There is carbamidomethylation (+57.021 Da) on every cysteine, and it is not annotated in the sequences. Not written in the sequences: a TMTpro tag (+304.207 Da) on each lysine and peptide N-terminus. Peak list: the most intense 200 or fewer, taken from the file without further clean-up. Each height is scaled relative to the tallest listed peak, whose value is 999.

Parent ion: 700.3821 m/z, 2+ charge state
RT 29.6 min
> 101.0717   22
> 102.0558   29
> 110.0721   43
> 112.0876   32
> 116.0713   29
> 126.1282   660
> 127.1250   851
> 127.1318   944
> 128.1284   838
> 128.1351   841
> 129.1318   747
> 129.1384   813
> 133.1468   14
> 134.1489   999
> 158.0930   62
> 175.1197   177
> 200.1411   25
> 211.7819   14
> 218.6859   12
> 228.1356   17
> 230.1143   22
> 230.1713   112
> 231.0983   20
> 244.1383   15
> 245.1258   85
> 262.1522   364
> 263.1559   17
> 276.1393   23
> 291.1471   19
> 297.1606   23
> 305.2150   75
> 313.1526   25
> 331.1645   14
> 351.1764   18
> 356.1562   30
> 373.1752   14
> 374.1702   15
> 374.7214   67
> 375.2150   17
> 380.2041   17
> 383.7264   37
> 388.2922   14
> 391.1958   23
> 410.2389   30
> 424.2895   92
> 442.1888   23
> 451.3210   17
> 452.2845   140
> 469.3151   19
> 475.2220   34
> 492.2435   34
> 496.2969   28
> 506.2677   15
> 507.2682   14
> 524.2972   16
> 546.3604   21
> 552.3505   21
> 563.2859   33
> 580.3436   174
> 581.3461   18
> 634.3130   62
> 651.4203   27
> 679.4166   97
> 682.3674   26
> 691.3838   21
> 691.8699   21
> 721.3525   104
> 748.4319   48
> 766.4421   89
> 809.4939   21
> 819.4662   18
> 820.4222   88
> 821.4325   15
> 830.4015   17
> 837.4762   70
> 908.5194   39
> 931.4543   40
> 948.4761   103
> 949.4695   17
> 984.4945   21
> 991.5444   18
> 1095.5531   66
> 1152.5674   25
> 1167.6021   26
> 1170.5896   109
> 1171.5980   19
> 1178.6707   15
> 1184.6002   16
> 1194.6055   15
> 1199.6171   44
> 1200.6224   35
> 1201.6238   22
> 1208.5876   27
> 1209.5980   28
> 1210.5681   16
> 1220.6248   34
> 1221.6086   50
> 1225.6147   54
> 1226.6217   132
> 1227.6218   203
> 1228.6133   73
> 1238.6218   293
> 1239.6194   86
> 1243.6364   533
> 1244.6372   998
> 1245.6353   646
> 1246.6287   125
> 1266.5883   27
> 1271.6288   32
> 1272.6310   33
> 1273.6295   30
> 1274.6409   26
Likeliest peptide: FQVSAATESR (confidence 99%)
Monoisotopic mass: 1398.7428 Da | Precursor mass error: +4.9 ppm | Share of listed intensity explained: 66% | Cleavages seen: 9 of 9 | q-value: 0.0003 | Organism: Mus musculus | Neutral mass: 1398.750 Da | Order not shown by the fragments: none
Annotation:
- tag reporter, 134.15
- tag reporter, 127.13
- tag reporter, 127.13
- tag reporter, 128.14
- tag reporter, 128.13
- tag reporter, 129.14
- tag reporter, 129.13
- tag reporter, 126.13
- y2+, 262.15
- y1+, 175.12
- b2+, 580.34
- b1+, 452.28
- y7+, 721.35
- y9+, 948.48
- b3+, 679.42
- a1+, 424.29
- b4+, 766.44
- y8+, 820.42
- y2-NH3+, 245.13
- tag ion, 305.22
- b5+, 837.48
- y1-NH3+, 158.09
- y6+, 634.31
- b4-H2O+, 748.43
- y9-NH3+, 931.45
- b6+, 908.52
- y4-NH3+, 475.22
- y4+, 492.24
- y5+, 563.29
- Imm-R-NH3, 112.09
- Imm-E, 102.06
- a3+, 651.42
- y3+, 391.20
- internal-SAA, 230.11
- Imm-Q, 101.07
- precursor-NH3++, 691.87
- a2+, 552.35
- precursor-H2O++, 691.38
- b7-H2O+, 991.54
- b5-H2O+, 819.47
- b2+ iso1, 581.35
- y2+ iso1, 263.16
- y2-H2O+, 244.14
- y8+ iso1, 821.43
- y3-NH3+, 374.17
- internal-AATE, 373.18
- tag reporter, 133.15
- internal-SAAT, 331.16

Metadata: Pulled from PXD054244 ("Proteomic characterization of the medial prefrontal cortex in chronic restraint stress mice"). Sample: Mus musculus. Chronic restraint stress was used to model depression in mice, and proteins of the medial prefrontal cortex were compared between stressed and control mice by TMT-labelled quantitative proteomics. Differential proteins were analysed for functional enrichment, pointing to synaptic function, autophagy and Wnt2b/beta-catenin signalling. Sample details: material: medial prefrontal cortex. The peptides come from proteins digested with trypsin. The mass spectrometer was Orbitrap Fusion Lumos.